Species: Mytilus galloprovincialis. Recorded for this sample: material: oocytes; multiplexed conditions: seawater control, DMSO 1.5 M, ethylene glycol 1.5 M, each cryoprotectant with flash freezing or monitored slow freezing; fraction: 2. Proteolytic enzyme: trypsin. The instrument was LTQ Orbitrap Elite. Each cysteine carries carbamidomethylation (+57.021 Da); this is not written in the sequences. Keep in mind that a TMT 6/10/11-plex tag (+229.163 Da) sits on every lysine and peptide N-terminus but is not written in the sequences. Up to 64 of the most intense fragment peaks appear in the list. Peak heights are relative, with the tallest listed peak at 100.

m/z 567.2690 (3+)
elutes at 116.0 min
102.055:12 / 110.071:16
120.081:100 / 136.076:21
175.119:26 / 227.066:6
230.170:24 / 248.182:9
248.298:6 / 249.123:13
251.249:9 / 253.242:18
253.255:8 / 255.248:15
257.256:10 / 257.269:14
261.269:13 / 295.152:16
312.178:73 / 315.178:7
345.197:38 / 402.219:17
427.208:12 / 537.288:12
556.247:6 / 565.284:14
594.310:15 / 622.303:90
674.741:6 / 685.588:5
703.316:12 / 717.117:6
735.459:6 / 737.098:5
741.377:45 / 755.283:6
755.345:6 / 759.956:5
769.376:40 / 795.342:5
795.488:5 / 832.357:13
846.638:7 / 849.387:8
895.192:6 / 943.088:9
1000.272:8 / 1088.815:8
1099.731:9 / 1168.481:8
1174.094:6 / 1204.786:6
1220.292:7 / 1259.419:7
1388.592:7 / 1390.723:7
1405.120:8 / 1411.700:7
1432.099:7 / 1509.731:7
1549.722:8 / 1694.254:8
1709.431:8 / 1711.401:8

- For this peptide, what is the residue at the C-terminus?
  Arginine, R.

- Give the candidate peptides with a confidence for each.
  N(+0.98)GYGFVEFEDHR [99%]

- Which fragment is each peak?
  120.08 → F immonium
622.30 → b4
312.18 → y2
741.38 → a5
769.38 → b5
345.20 → b1
175.12 → y1
230.17 → cleaved tag
136.08 → Y immonium
402.22 → b2
295.15 → y2-17
110.07 → H immonium
594.31 → a4
565.28 → b3
832.36 → y6
102.06 → E immonium
703.32 → y5
537.29 → a3
427.21 → y3
556.25 → y4

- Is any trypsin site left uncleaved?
  Missed cleavages: none.

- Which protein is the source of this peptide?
  Splicing factor, arginine/serine-rich 4/5/6 (MGAL_10B087037, A0A8B6FSC3), residues 66 to 77.

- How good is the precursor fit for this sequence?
  Compared with the calculated m/z (567.2686), the error amounts to +0.6 ppm.

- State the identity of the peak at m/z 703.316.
  m/z 703.316, ion y5, the last 5 residues (FEDHR), charge 1+.